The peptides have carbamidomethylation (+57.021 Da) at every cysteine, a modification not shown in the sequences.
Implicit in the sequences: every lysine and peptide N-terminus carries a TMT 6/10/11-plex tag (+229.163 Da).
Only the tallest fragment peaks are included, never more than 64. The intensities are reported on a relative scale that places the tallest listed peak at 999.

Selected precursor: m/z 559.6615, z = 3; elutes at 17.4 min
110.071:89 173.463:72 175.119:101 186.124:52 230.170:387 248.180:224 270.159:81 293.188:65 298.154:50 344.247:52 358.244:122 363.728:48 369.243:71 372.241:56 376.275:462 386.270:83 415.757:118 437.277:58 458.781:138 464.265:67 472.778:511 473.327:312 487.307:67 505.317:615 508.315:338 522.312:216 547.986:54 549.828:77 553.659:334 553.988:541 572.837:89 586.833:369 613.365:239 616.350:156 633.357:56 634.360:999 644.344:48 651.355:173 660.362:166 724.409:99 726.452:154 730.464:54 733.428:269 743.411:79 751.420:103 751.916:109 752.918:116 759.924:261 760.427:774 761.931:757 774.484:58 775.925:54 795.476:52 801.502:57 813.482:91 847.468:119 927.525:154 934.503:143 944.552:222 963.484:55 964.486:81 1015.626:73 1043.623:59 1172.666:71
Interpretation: RPFLSNVEEK [0.99]
Chemical formula: C70[13C]8H127N17[15N]2O21
Monoisotopic mass: 1675.9663 Da
Precursor error: -2.2 ppm
Share of listed intensity explained: 58%
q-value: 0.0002
Source protein: Dolichyl-diphosphooligosaccharide--protein glycosyltransferase subunit WBP1 (CTHT_0008130, G0RZZ1)
Species: Chaetomium thermophilum
Measured neutral mass: 1675.963 Da
Residues the ladder does not order: P2-L4
Marked peaks: y3 634.360; y2 505.317; precursor-NH3+++ 553.988; b6++ 472.778; y1 376.275; cleaved tag 230.170; b8++ 586.833; precursor-H2O+++ 553.659; y4 733.428; b3-NH3 613.365; b6 944.552; b7++ 522.312; b9++ 651.355; y3-H2O 616.350; b4-NH3 726.452; b6-NH3 927.525; y6 934.503; y5 847.468; b5++ 415.757; b5-NH3 813.482; b1 386.270; a7 1015.626; b8 1172.666; b6-NH3++ 464.265; y2-H2O 487.307; b7 1043.623; b4++ 372.241; b4-NH3++ 363.728

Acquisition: This sample is of Thermochaetoides thermophila origin. Recorded for this sample: strain: CGMCC 3.17990; material: mycelium; medium: CCM medium; time: 3 days growth; temperature: 30, 50 and 55 °C mixed in one TMT set; fraction: 9. Proteins were proteolysed with trypsin. MS instrument: Q Exactive Plus | fragmentation: HCD.